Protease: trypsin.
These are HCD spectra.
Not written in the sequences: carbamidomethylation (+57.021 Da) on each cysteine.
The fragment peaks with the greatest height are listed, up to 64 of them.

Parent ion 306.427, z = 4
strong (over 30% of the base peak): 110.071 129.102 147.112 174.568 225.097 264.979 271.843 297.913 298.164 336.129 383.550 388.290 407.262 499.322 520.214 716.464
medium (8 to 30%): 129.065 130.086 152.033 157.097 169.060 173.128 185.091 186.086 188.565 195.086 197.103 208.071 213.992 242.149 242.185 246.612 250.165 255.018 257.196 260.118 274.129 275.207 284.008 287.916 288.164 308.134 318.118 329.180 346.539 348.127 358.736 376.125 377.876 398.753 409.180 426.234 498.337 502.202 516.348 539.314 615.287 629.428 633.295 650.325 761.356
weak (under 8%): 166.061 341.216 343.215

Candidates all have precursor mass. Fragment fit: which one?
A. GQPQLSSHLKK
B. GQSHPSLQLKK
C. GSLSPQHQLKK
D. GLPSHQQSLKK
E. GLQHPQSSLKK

Option B: GQSHPSLQLKK.

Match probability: 99%
Identified fragments: 147.112 (y1), 275.207 (y2), 388.290 (y3), 516.348 (y4), 629.428 (y5), 716.464 (y6), 358.736 (y6 2+), 407.262 (y7 2+), 271.843 (y7 3+), 346.539 (y9 3+), 186.086 (b2), 129.102 (y1-H2O), 130.086 (y1-NH3), 257.196 (y2-H2O), 498.337 (y4-H2O), 499.322 (y4-NH3), 250.165 (y4-NH3 2+), 398.753 (y7-NH3 2+), 169.060 (b2-NH3), 329.180 (SLQ internal), 409.180 (SHPS internal), 426.234 (PSLQ internal), 539.314 (PSLQL internal), 110.071 (imm(H))